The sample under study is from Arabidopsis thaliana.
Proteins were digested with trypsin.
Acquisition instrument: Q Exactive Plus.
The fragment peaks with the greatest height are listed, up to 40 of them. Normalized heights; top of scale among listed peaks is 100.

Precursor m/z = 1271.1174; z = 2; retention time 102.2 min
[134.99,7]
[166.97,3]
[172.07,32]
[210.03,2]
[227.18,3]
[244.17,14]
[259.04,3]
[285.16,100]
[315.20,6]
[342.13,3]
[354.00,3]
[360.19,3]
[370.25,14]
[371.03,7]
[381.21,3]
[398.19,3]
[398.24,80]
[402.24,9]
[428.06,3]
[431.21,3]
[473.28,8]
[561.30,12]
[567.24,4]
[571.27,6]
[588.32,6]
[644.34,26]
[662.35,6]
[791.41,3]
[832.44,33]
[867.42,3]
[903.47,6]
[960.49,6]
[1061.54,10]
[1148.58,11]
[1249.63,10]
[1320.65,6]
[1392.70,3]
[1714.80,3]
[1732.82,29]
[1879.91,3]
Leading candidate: [+43.0058]-QLIYTFPEDAATSTGAPFWSAPK
Probability: 0.90
Mods: carbamylation on the N-terminus | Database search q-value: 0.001
Matched peaks:
[134.99,7] (n/a)
[166.97,3] (n/a)
[172.07,32] (b1)
[210.03,2] (n/a)
[227.18,3] (int(LI))
[244.17,14] (y2)
[259.04,3] (n/a)
[285.16,100] (b2)
[315.20,6] (y3)
[342.13,3] (int(PED))
[354.00,3] (n/a)
[360.19,3] (n/a)
[370.25,14] (a3)
[371.03,7] (n/a)
[381.21,3] (b3-NH3)
[398.19,3] (n/a)
[398.24,80] (b3)
[402.24,9] (y4)
[428.06,3] (n/a)
[431.21,3] (n/a)
[473.28,8] (n/a)
[561.30,12] (b4)
[567.24,4] (n/a)
[571.27,6] (n/a)
[588.32,6] (y5)
[644.34,26] (b5-H2O)
[662.35,6] (b5)
[791.41,3] (b6-H2O)
[832.44,33] (y7)
[867.42,3] (n/a)
[903.47,6] (y8)
[960.49,6] (y9)
[1061.54,10] (y10)
[1148.58,11] (y11)
[1249.63,10] (y12)
[1320.65,6] (y13)
[1392.70,3] (n/a)
[1714.80,3] (y17-H2O)
[1732.82,29] (y17)
[1879.91,3] (y18)